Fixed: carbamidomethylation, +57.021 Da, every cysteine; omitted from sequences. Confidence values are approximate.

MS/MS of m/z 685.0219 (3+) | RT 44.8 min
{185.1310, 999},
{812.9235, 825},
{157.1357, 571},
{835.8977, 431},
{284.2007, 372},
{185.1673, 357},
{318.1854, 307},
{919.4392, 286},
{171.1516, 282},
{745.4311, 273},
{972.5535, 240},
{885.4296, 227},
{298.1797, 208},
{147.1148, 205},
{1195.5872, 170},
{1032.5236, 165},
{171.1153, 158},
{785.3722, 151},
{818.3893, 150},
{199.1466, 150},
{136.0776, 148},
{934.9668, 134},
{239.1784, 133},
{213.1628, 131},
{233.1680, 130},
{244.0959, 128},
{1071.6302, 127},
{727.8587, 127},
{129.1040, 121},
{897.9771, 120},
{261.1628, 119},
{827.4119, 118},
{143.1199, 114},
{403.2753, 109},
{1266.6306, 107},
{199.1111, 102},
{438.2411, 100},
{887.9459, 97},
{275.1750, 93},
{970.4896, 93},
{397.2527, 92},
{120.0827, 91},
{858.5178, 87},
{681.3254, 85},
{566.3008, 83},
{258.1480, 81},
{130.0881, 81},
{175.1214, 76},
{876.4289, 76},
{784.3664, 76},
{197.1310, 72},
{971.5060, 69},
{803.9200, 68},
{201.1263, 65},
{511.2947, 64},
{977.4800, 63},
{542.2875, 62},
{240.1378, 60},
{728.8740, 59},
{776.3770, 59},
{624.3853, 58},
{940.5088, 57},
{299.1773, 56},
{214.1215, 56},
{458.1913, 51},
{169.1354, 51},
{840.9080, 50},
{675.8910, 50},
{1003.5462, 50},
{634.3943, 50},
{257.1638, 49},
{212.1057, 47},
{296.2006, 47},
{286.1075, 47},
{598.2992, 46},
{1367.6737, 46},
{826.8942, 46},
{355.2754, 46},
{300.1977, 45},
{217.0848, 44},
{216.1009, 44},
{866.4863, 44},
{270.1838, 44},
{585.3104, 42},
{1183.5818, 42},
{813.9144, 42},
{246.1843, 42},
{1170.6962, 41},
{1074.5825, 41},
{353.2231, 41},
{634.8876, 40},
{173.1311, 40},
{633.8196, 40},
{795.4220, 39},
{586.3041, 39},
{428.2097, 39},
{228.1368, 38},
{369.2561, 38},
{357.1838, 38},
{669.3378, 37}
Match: IAVVTDSTAYLTHDQYQK (near certain, 99%)
Monoisotopic mass: 2052.0164 Da; Precursor error: +13.4 ppm; Matched intensity: 53%; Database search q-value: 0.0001; Source protein: DegV family protein (RAK27_08935, A0AAW9JYS1); Protein positions: 3-20; Taxon: Carnobacterium maltaromaticum; Stretches of unproven order: none
Labelled peaks: y1+ 147.1148, y2+ 275.1750, y3+ 438.2411, y4+ 566.3008, y5+ 681.3254, y6+ 818.3893, y7+ 919.4392, y8+ 1032.5236, y9+ 1195.5872, y9++ 598.2992, y10+ 1266.6306, y10++ 633.8196, y11+ 1367.6737, y12++ 727.8587, y13++ 785.3722, y14++ 835.8977, y15++ 885.4296, y16++ 934.9668, y17++ 970.4896, b2+ 185.1310, b3+ 284.2007, y1-H2O+ 129.1040, y1-NH3+ 130.0881, y2-H2O+ 257.1638, y2-NH3+ 258.1480, y14-H2O++ 826.8942, y15-H2O++ 876.4289, a2+ 157.1357, internal-AV-CO 143.1199, internal-AV 171.1153, internal-VV-CO 171.1516, internal-VT-CO 173.1311, internal-VV 199.1466, internal-VT 201.1263, internal-DQ-CO 216.1009, internal-TD 217.0848, internal-DQ 244.0959, internal-AVV 270.1838, internal-VVT 300.1977, Imm-Y 136.0776
Probably mixed in: TPVVNIGATGNVVK, 2+, precursor 684.90. Ions: b2+ 199.1111, y2+ 246.1843, b3+ 298.1797, b4+ 397.2527, b5+ 511.2947, y8+ 745.4311, y9+ 858.5178, y10+ 972.5535, y11+ 1071.6302, y12+ 1170.6962

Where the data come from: Sample details: material: bacterial cells; medium: meat simulation medium; time: exponential growth phase. Proteins were proteolysed with trypsin. Instrument: Q Exactive HF-X, HCD.